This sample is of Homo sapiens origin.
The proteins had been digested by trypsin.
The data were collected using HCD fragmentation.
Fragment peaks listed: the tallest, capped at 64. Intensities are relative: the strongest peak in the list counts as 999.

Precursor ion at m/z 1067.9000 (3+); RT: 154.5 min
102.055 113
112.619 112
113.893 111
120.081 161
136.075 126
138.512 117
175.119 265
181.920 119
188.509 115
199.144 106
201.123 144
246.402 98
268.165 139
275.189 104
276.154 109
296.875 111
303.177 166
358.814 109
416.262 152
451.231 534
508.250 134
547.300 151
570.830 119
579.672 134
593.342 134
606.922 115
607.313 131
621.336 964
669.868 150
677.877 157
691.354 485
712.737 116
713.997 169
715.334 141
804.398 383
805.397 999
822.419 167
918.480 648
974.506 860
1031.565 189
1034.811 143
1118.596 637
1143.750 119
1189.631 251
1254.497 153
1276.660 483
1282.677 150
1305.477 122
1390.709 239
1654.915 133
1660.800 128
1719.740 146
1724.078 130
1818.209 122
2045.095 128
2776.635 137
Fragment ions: 175.119 = y1+ | 303.177 = y2+ | 416.262 = y3+ | 547.300 = y4+ | 691.354 = y6+ | 805.397 = y7+ | 918.480 = y8+ | 1031.565 = y9+ | 1118.596 = y10+ | 1189.631 = y11+ | 1276.660 = y12+ | 1390.709 = y13+ | 268.165 = b3+ | 621.336 = b6+ | 974.506 = b9+ | 451.231 = y8-NH3++ | 593.342 = a6+ | 201.123 = internal SL
Matches:
1. GLPPQQPQQPLLNLQGTNSASLLNGSMLQR as its M+1 isotope, probability 0.85
PTMs: none | Monoisotopic mass: 3199.6772 Da | Share of listed intensity explained: 59% | Species: Homo sapiens | Observed mass: 3200.678 Da (M+1 peak)